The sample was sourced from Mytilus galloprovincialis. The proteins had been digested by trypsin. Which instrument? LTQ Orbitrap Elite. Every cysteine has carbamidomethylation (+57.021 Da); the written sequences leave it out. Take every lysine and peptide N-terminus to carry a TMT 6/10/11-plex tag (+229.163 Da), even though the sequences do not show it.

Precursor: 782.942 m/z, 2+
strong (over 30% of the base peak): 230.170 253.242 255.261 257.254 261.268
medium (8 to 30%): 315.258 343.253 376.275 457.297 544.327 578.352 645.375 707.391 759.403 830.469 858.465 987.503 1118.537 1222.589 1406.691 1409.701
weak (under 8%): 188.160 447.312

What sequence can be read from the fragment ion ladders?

The precursor, m/z 782.942 with charge state 2+, has neutral mass 1563.869 Da.

With water plus a proton (19.018) as the starting point, the y ladder from the C-terminus reads:
y1 376.275: +357.257 = K(+229.16)
y2 447.312: +71.037 = A
y3 578.352: +131.040 = M
y4 707.391: +129.039 = E
Delta mass, final y ion to intact peptide (MH+): 857.49 = an open gap

From a start of one proton (1.007), the b ions read from the N-terminal end:
b1 343.253: +342.246 = L/I with the terminal +229.16
b2 457.297: +114.044 = N
b3 544.327: +87.030 = S
b4 645.375: +101.048 = T

b 645.375 plus y 707.391 differs from the neutral mass plus two protons by 213.12 = a gap, perhaps G + R, or N + V

These singly charged ions give only part of the sequence: LNST[gap 213.12]EMAK. L is written for L/I.

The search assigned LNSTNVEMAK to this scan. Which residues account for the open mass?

213.12 Da is NV, whose residues add up to 213.111.
Whole peptide: calculated 1563.870 Da, measured 1563.869.

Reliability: 99%
Peak annotations: 230.170 cleaved tag; 315.258 a1; 343.253 b1; 376.275 y1; 447.312 y2; 457.297 b2; 544.327 b3; 578.352 y3; 645.375 b4; 707.391 y4